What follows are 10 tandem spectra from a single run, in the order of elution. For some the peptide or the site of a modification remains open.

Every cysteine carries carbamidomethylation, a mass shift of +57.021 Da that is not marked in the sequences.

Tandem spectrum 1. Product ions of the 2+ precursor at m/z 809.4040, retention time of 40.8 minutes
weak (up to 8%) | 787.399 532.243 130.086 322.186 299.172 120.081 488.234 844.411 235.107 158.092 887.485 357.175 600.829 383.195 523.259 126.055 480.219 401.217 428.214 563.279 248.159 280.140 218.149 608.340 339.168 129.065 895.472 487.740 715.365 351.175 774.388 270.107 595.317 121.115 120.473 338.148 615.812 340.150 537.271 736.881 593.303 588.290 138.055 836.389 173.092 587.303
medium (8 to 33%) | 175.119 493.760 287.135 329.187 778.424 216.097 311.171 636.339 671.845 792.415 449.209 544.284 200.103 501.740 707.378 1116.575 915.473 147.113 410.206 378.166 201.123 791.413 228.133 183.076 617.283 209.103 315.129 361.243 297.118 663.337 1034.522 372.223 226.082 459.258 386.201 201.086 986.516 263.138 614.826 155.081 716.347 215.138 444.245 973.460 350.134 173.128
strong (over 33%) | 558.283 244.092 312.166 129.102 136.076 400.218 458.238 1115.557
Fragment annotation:
* 201.123 = b2 +IS
* 329.187 = b3 +Q
* 400.218 = b4 +A
* 636.339 = b6 +VH
* 707.378 = b7 +A
* 778.424 = b8 +A
* 915.473 = b9 +H
* 458.238 = b9^2
* 986.516 = b10 +A
* 493.760 = b10^2
* 1115.557 = b11 +E
* 558.283 = b11^2
* 614.826 = b12^2 +I
* 671.845 = b13^2 +N
* 129.065 = y2-H2O
* 311.171 = b3-H2O
* 383.195 = b4-NH3
* 663.337 = b13-NH3^2
* 173.128 = a2
* 372.223 = a4
* 887.485 = a9
* 280.140 = internal-HAA
* 287.135 = internal-SQA
* 297.118 = internal-NEA-H2O
* 299.172 = internal-QAV
* 315.129 = internal-NEA
* 338.148 = internal-HAE
* 339.168 = internal-EIN-H2O
* 351.175 = internal-AAHA
* 357.175 = internal-EIN
* 386.201 = internal-SQAV
* 428.214 = internal-AEIN
What it could be: {"ISQAVHAAHAEINEAG": 0.99}
Observed mass: 1616.793 Da

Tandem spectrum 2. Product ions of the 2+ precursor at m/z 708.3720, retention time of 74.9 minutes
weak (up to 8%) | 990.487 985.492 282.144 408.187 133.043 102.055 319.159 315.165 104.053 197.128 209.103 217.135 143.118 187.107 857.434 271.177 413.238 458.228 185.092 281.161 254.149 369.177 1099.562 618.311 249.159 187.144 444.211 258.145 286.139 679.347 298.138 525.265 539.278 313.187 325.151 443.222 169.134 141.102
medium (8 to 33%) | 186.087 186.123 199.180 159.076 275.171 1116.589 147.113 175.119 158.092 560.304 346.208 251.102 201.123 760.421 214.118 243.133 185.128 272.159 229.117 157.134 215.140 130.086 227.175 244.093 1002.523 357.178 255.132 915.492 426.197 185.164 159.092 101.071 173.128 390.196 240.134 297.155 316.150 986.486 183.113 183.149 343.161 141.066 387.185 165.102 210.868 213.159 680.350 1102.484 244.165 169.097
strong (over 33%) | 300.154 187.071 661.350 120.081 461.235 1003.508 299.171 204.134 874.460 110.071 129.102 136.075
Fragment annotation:
* 147.113 = y1 +K
* 204.134 = y2 +G
* 319.159 = y3 +D
* 390.196 = y4 +A
* 461.235 = y5 +A
* 560.304 = y6 +V
* 661.350 = y7 +T
* 760.421 = y8 +V
* 874.460 = y9 +N
* 1003.508 = y10 +E
* 1116.589 = y11 +L
* 187.071 = b2 +N(deam)A
* 300.154 = b3 +L
* 413.238 = b4 +L
* 129.102 = y1-H2O
* 130.086 = y1-NH3
* 186.123 = y2-H2O
* 187.107 = y2-NH3
* 443.222 = y5-H2O
* 444.211 = y5-NH3
* 857.434 = y9-NH3
* 985.492 = y10-H2O
* 986.486 = y10-NH3
* 1099.562 = y11-NH3
* 282.144 = b3-H2O
* 159.076 = a2
* 272.159 = a3
* 157.134 = internal-AL-CO
* 173.128 = internal-VT-CO
* 183.113 = internal-VT-H2O
* 185.128 = internal-AL
* 199.180 = internal-LL-CO
* 201.123 = internal-VT
* 214.118 = internal-NV
* 215.140 = internal-LE-CO
* 227.175 = internal-LL
* 243.133 = internal-LE
* 244.093 = internal-EN
* 297.155 = internal-NVT-H2O
* 315.165 = internal-NVT
* 325.151 = internal-ENV-H2O
* 343.161 = internal-ENV
* 357.178 = internal-LEN
* 102.055 = immonium E
What it could be: {"N(deam)ALLENVTVAADGK": 0.98}
Observed mass: 1414.729 Da

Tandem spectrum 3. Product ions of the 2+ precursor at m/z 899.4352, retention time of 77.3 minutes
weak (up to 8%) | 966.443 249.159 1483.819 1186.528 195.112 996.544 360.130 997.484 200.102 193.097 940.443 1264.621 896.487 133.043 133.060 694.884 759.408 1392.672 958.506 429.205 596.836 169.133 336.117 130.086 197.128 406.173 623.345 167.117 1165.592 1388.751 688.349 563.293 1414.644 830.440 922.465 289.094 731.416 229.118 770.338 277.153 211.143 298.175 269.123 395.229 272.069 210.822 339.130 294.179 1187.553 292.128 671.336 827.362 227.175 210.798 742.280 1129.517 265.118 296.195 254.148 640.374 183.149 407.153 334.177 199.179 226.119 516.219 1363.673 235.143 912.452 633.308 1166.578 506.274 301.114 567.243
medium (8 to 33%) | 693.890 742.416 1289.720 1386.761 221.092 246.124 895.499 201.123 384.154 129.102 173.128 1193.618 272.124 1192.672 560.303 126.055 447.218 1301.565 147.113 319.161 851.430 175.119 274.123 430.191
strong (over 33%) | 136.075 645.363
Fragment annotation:
* 133.060 = y1 +N
* 406.173 = y3 +CL
* 1165.592 = y11
* 1363.673 = y13 +PT
* 272.124 = b3 +GDV
* 770.338 = b7
* 827.362 = b8 +G
* 940.443 = b9 +L
* 997.484 = b10 +G
* 1193.618 = b12 +PV
* 1264.621 = b13 +A
* 1392.672 = b14 +Q
* 229.118 = y2-NH3
* 516.219 = y4-H2O
* 688.349 = b14-NH3^2
* 912.452 = a9
* 254.148 = internal-GPV
* 360.130 = internal-AQC
* 563.293 = internal-PTHGLG
* 133.043 = immonium C(cam)
* 136.075 = immonium Y
What it could be: {"GDVYPTHGLGPVAQCLN": 0.80}
Observed mass: 1796.856 Da

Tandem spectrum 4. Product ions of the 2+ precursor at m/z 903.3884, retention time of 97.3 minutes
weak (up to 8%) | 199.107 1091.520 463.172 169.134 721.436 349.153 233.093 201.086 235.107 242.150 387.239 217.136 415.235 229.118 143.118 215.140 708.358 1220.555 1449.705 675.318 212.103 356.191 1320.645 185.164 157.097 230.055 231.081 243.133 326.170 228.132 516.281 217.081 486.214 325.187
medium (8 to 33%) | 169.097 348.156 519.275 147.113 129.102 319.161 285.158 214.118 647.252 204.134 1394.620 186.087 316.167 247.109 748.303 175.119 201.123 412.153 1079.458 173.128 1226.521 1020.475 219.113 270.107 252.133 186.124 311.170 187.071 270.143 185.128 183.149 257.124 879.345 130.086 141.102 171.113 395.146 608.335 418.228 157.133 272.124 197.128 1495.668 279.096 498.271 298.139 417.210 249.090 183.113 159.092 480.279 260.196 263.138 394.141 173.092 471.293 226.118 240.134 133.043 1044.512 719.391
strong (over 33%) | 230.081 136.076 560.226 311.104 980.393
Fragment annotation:
* 463.172 = y3 +CHF
* 560.226 = y4 +P
* 647.252 = y5 +S
* 748.303 = y6 +T
* 879.345 = y7 +M
* 980.393 = y8 +T
* 1079.458 = y9 +V
* 1226.521 = y10 +F
* 1394.620 = y12 +PA
* 1495.668 = y13 +T
* 311.104 = b2 +YM(ox)
* 412.153 = b3 +T
* 247.109 = b2-CH4SO
* 348.156 = b3-CH4SO
* 394.141 = b3-H2O
* 252.133 = internal-TPA-H2O
* 270.143 = internal-TPA
* 316.167 = internal-PAF
* 395.146 = internal-PCH
* 415.235 = internal-PAFV
* 417.210 = internal-TPAF
* 516.281 = internal-PAFVT
* 133.043 = immonium C(cam)
* 136.076 = immonium Y
What it could be: {"YM(ox)TPAFVTMTSPCHF": 0.99}
Observed mass: 1804.762 Da

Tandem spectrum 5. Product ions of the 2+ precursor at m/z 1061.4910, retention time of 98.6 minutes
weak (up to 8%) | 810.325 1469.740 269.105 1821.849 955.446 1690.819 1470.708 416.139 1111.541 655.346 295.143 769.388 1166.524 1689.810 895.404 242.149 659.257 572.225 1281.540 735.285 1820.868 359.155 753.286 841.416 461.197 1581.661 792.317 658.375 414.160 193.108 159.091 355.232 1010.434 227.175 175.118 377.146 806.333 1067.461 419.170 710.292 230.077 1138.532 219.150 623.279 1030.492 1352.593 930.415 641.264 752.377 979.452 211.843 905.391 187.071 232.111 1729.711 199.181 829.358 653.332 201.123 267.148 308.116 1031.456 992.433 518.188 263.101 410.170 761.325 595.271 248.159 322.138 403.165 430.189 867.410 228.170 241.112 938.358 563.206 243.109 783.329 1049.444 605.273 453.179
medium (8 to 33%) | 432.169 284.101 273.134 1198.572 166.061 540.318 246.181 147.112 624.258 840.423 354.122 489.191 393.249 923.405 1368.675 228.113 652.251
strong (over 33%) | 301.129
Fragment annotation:
* 147.112 = y1 +K
* 246.181 = y2 +V
* 393.249 = y3 +F
* 540.318 = y4 +F
* 655.346 = y5 +D
* 769.388 = y6 +N
* 840.423 = y7 +A
* 955.446 = y8 +D
* 1111.541 = y10 +GV
* 1198.572 = y11 +S
* 1368.675 = y13 +GI
* 1689.810 = y16 +GYT
* 979.452 = y18^2 +HM
* 301.129 = b2 +YH
* 432.169 = b3 +M
* 489.191 = b4 +G
* 652.251 = b5 +Y
* 810.325 = b7 +TG
* 923.405 = b8 +I
* 1010.434 = b9 +S
* 1067.461 = b10 +G
* 1166.524 = b11 +V
* 1352.593 = b13 +DA
* 1581.661 = b15 +ND
* 228.170 = y2-H2O
* 414.160 = b3-H2O
* 735.285 = b6-H2O
* 792.317 = b7-H2O
* 905.391 = b8-H2O
* 992.433 = b9-H2O
* 1049.444 = b10-H2O
* 273.134 = a2
* 461.197 = a4
* 624.258 = a5
* 1138.532 = a11
* 187.071 = internal-DA
* 201.123 = internal-IS
* 230.077 = internal-ND
* 241.112 = internal-HM-CO
* 263.101 = internal-DF
* 267.148 = internal-FF-CO
* 269.105 = internal-HM
* 295.143 = internal-FF
* 322.138 = internal-GYT
* 359.155 = internal-SGVD
* 377.146 = internal-NDF
* 410.170 = internal-DFF
* 416.139 = internal-DAND
* 453.179 = internal-MGYT
* 1690.819 = y16 M+1
What it could be: {"YHMGYTGISGVDANDFFVK selected as M+1": 0.99}
Observed mass: 2120.967 Da (M+1 peak)

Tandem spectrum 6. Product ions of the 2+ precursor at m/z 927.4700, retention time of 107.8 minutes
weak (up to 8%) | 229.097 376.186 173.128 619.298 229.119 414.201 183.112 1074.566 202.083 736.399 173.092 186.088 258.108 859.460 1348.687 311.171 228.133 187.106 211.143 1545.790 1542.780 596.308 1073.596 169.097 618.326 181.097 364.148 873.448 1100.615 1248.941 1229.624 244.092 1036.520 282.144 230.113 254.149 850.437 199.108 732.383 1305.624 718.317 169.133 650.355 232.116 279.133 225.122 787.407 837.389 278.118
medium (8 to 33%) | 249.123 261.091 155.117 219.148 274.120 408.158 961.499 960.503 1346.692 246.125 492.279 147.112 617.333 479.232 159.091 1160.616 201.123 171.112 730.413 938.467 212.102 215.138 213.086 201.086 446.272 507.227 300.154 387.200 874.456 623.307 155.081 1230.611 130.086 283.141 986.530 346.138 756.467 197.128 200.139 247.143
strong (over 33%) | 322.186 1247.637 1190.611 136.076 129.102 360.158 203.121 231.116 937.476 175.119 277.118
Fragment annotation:
* 175.119 = y1 +R
* 322.186 = y2 +F
* 623.307 = y5 +SVD
* 736.399 = y6 +L
* 850.437 = y7 +N
* 937.476 = y8 +S
* 1190.611 = y11 +PGV
* 1247.637 = y12 +G
* 1346.692 = y13 +V
* 231.116 = b2 +VM
* 360.158 = b3 +E
* 507.227 = b4 +F
* 1230.611 = b12
* 1229.624 = y12-H2O
* 203.121 = a2
* 479.232 = a4
* 212.102 = internal-GPG
* 254.149 = internal-VGP
* 311.171 = internal-VGPG
* 376.186 = internal-EFV
* 408.158 = internal-MEF
What it could be: {"VMEFVGPGVSNLSVDFR selected as M+1": 0.99}
Observed mass: 1852.925 Da (M+1 peak)

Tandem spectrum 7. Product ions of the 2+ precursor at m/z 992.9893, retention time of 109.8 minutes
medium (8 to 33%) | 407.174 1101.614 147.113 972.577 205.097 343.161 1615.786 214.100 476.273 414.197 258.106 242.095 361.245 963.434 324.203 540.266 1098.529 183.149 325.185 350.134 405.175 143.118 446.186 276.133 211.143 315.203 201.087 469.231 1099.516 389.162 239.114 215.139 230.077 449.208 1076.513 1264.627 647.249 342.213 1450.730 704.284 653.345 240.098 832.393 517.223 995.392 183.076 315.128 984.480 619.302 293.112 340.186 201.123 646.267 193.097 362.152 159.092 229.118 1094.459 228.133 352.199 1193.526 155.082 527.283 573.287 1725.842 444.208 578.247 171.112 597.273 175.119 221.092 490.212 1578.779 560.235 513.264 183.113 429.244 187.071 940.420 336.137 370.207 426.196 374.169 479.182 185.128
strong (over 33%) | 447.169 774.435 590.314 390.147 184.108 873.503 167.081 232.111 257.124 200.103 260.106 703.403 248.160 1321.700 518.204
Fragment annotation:
* 147.113 = y1 +K
* 315.203 = y3 +PA
* 429.244 = y4 +N
* 832.393 = y8
* 963.434 = y9 +M
* 1076.513 = y10 +I
* 1615.786 = y15
* 200.103 = b2 +QA
* 257.124 = b3 +G
* 370.207 = b4 +I
* 201.123 = y2-NH3
* 183.076 = b2-NH3
* 239.114 = b3-H2O
* 240.098 = b3-NH3
* 352.199 = b4-H2O
* 342.213 = a4
* 984.480 = parent-NH3^2
What it could be: {"QAGIPLEEAIMCATANPAK": 0.85}
Observed mass: 1983.964 Da

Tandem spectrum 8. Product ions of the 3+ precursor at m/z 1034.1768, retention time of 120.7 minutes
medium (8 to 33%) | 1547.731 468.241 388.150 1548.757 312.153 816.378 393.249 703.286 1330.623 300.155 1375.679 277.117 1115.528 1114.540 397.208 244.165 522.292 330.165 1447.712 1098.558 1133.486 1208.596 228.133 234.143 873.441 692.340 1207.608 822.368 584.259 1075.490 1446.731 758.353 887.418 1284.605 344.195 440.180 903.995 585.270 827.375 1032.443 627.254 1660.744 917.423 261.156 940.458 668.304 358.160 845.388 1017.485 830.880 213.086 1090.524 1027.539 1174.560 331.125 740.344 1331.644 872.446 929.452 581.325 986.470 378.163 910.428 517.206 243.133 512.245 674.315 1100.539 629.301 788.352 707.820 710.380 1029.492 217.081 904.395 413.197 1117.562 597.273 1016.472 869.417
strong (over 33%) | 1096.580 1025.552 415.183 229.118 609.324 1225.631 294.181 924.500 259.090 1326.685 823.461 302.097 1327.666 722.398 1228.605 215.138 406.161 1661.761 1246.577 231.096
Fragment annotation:
* 294.181 = y2 +FK
* 393.249 = y3 +V
* 522.292 = y4 +E
* 609.324 = y5 +S
* 722.398 = y6 +L
* 823.461 = y7 +T
* 924.500 = y8 +T
* 1025.552 = y9 +T
* 1096.580 = y10 +A
* 1225.631 = y11 +E
* 1326.685 = y12 +T
* 229.118 = b2 +ID
* 300.155 = b3 +A
* 415.183 = b4 +D
* 758.353 = b7 +LTE
* 845.388 = b8 +S
* 1330.623 = b12
* 1660.744 = b16
* 830.880 = b16^2
* 887.418 = b17^2 +L
* 1207.608 = y11-H2O
* 1208.596 = y11-NH3
* 740.344 = b7-H2O
* 827.375 = b8-H2O
* 940.458 = b9-H2O
* 822.368 = b16-NH3^2
* 213.086 = internal-TE-H2O
* 215.138 = internal-LT
* 217.081 = internal-ES
* 231.096 = internal-TE
* 302.097 = internal-DAD
* 312.153 = internal-DLT-H2O
* 330.165 = internal-DLT
* 331.125 = internal-SGAD
* 1661.761 = b16 M+1
What it could be: {"IDADLTESLKDESGADLTEATTTLSEVFK selected as M+1": 0.99}
Observed mass: 3099.509 Da (M+1 peak)

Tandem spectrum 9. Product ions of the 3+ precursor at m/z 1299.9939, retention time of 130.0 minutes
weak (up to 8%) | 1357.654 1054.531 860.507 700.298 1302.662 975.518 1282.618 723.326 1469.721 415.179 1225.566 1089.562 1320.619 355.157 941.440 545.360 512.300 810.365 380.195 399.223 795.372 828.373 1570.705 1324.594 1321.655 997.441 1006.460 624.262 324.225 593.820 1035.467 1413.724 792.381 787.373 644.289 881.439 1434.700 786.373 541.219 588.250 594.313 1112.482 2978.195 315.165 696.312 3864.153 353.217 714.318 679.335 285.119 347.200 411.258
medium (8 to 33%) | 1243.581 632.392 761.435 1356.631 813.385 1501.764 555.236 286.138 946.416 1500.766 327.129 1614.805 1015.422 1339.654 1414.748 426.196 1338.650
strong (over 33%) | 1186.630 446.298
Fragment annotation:
* 446.298 = y4
* 545.360 = y5 +V
* 632.392 = y6 +S
* 761.435 = y7 +E
* 860.507 = y8 +V
* 975.518 = y9 +D
* 1089.562 = y10 +N
* 1186.630 = y11 +P
* 593.820 = y11^2
* 1413.724 = y13 +LN
* 1500.766 = y14 +S
* 1614.805 = y15 +N
* 588.250 = b7
* 946.416 = b11
* 1243.581 = b14 +SPL
* 1356.631 = b15 +I
* 1469.721 = b16 +L
* 285.119 = b4-H2O
* 714.318 = b9-H2O
* 813.385 = b10-H2O
* 1015.422 = b12-H2O
* 1112.482 = b13-H2O
* 1225.566 = b14-H2O
* 1338.650 = b15-H2O
* 286.138 = internal-IGD
* 315.165 = internal-LNS
* 324.225 = internal-PLI
* 327.129 = internal-PND
* 399.223 = internal-LIDG
* 411.258 = internal-SPLI
* 415.179 = internal-DGIE
* 426.196 = internal-PNDV
* 555.236 = internal-PNDVE
* 1339.654 = b15-H2O M+1
* 1501.764 = y14 M+1
What it could be: {"GTGSIGDGSVDSPLILIDGIEGDLNSLNPNDVESVSVLK selected as M+2": 0.85}
Observed mass: 3896.960 Da (M+2 peak)

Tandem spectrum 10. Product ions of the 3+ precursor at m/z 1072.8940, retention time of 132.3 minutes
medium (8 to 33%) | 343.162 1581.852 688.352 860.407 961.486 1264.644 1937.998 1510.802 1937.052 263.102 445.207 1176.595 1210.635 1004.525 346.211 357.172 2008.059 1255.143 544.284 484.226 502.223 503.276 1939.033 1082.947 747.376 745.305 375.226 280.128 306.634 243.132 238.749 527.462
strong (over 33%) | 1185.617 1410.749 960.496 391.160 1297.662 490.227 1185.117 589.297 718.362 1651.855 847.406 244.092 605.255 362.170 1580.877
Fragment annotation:
* 375.226 = y3 +LDK
* 503.276 = y4 +Q
* 718.362 = y6 +TN
* 847.406 = y7 +E
* 960.496 = y8 +I
* 1210.635 = y10 +HI
* 1297.662 = y11 +S
* 1410.749 = y12 +I
* 1580.877 = y14 +AV
* 1937.052 = y18
* 2008.059 = y19 +A
* 1004.525 = y19^2
* 1185.117 = y22^2 +PTY
* 346.211 = b3 +VVF
* 589.297 = b5 +DQ
* 688.352 = b6 +V
* 1176.595 = y22-NH3^2
* 1255.143 = y24-H2O^2
* 243.132 = internal-IE
* 244.092 = internal-DQ
* 263.102 = internal-FD
* 343.162 = internal-DQV
* 357.172 = internal-QLD
* 362.170 = internal-VFD
* 391.160 = internal-FDQ
* 490.227 = internal-VFDQ
* 605.255 = internal-PTYAGD
* 1185.617 = y22^2 M+1
What it could be: {"VVFDQVGTPTYAGDLAAVISHIIETNQLDK selected as M+2": 0.85}
Observed mass: 3215.660 Da (M+2 peak)

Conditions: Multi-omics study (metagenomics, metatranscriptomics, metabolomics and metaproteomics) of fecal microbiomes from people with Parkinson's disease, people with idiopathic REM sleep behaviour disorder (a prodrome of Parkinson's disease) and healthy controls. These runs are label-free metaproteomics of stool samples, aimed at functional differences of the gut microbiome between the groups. Fecal proteins reduced (DTT), alkylated (iodoacetamide), SP3 bead clean-up, trypsin digestion, two peptide elution fractions; nanoLC on Acclaim PepMap C18 coupled via TriVersa NanoMate to Q Exactive HF, full MS 350-1550 m/z at 120,000 resolution, label-free. Enzyme used for proteolysis: trypsin. Spectra were acquired on Q Exactive HF.